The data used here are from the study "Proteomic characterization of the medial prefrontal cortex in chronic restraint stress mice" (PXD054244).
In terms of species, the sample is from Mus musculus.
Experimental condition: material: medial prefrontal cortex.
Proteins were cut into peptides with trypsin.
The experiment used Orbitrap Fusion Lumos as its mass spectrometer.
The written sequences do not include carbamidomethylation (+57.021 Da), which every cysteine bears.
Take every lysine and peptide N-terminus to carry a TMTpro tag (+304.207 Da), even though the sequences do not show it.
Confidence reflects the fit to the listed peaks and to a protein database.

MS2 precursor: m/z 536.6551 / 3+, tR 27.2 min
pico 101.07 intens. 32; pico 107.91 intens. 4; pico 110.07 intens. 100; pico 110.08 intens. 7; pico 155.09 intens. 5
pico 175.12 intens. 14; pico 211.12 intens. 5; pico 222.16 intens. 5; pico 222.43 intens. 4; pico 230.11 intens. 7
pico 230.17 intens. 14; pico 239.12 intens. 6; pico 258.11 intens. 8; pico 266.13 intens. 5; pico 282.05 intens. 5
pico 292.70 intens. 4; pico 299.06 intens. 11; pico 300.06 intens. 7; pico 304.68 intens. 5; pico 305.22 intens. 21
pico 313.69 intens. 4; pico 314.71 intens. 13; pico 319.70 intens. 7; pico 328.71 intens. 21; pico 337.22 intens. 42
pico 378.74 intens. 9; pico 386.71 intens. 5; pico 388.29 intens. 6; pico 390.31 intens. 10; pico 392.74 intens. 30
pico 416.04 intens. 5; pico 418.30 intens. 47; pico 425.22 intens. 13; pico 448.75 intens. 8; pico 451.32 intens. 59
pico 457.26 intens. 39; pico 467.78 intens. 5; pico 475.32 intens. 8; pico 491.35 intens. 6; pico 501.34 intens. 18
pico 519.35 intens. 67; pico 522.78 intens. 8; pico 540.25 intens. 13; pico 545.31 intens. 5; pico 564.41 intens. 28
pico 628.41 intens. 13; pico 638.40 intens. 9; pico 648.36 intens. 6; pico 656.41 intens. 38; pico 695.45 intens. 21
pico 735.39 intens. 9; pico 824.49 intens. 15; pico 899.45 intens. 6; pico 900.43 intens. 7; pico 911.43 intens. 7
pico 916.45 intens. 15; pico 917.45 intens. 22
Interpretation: ITHQEMIK (secure, 99%)
Mods: only the fixed ones; Formula: C59[13C]14H124N14[15N]4O19S; Calculated mass: 1606.9362 Da; Mass error: +4.5 ppm; Share of listed intensity explained: 70%; Cleavages seen: 7 of 7; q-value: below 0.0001; Protein: Methylthioribulose-1-phosphate dehydratase (Apip, Q9WVQ5); Residues: 134-141; Protein's organism: Mus musculus; Precursor neutral mass: 1606.943 Da; Order taken from the database: none
Peak assignments: 101.07 immonium Q | 110.07 immonium H | 211.12 internal-TH-CO | 230.11 internal-QE-CO | 239.12 internal-TH | 258.11 internal-QE | 266.13 internal-HQ | 305.22 whole tag | 319.70 b3-H2O 2+ | 328.71 b3 2+ | 390.31 a1 | 392.74 b4 2+ | 418.30 b1 | 448.75 b5-NH3 2+ | 451.32 y1 | 457.26 b5 2+ | 467.78 y5-H2O 2+ | 491.35 a2 | 501.34 b2-H2O | 519.35 b2 | 522.78 b6 2+ | 545.31 y6 2+ | 564.41 y2 | 628.41 a3 | 638.40 b3-H2O | 656.41 b3 | 695.45 y3 | 824.49 y4